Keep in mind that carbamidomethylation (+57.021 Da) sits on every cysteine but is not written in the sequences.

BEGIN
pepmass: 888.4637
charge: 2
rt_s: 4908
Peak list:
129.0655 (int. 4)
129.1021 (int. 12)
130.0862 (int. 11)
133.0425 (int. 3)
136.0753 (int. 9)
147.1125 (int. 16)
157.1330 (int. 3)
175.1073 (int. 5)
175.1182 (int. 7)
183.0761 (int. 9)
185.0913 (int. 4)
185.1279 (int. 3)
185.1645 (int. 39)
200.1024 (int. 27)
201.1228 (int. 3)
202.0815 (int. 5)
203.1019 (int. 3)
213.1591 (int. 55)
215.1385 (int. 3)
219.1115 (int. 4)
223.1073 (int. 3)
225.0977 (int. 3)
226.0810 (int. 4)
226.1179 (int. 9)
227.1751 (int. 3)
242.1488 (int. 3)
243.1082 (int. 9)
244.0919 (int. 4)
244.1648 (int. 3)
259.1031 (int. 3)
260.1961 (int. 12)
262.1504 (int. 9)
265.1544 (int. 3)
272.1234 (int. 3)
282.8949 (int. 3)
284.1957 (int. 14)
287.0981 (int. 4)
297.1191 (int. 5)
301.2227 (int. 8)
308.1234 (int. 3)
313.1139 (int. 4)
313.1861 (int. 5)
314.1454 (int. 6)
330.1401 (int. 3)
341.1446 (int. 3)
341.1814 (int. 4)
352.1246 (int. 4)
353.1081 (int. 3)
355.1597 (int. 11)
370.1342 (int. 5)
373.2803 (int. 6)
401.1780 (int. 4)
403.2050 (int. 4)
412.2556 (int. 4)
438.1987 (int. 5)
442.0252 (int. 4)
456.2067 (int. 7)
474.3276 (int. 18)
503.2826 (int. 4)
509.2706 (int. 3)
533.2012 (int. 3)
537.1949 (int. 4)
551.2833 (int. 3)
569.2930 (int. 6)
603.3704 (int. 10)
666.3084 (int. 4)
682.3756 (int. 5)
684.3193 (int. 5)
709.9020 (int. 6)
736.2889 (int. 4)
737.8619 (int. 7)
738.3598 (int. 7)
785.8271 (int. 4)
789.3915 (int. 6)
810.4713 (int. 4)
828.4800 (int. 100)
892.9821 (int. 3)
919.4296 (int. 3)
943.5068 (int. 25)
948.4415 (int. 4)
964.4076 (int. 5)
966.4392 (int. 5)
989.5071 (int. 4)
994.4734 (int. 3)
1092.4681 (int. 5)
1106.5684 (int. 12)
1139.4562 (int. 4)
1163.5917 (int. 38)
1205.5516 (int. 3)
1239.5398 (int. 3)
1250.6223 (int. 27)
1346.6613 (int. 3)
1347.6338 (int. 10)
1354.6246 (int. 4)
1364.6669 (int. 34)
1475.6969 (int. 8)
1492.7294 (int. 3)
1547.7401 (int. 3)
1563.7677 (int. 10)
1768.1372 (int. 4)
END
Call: VLAQNSGYDPQETLLK, probability 0.99
Mods: none | Elemental formula: C78H126N20O27 | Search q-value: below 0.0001
Fragment assignments:
828.4800: y7
213.1591: b2
185.1645: a2
1163.5917: y10
1364.6669: y12
1250.6223: y11
200.1024: internal AQ
943.5068: y8
474.3276: y4
147.1125: y1
284.1957: b3
1106.5684: y9
260.1961: y2
129.1021: y1-18
130.0862: y1-17
355.1597: internal PQE
1347.6338: y12-17
603.3704: y5
1563.7677: y14
136.0753: Imm-Y
226.1179: internal PQ
243.1082: internal QN
1475.6969: y13-17
456.2067: internal PQET
738.3598: y13-17(2+)
737.8619: y13-18(2+)
569.2930: internal PQETL
314.1454: internal AQN
373.2803: y3
202.0815: internal NS
313.1861: internal LAQ
682.3756: internal PQETLL
412.2556: b4
401.1780: internal AQNS
810.4713: y7-18
948.4415: b9
341.1446: internal DPQ
330.1401: internal QNS
185.1279: internal LA
259.1031: internal NSG
509.2706: b5-17
1492.7294: y13
215.1385: internal TL
227.1751: internal LL
1346.6613: y12-18
308.1234: internal SGY
157.1330: internal LA-28

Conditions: The sample was obtained from Sparus aurata. Sample details: material: skin mucus; treatment: hypoxia. Proteins were subjected to digestion with trypsin. Data were collected on Q Exactive.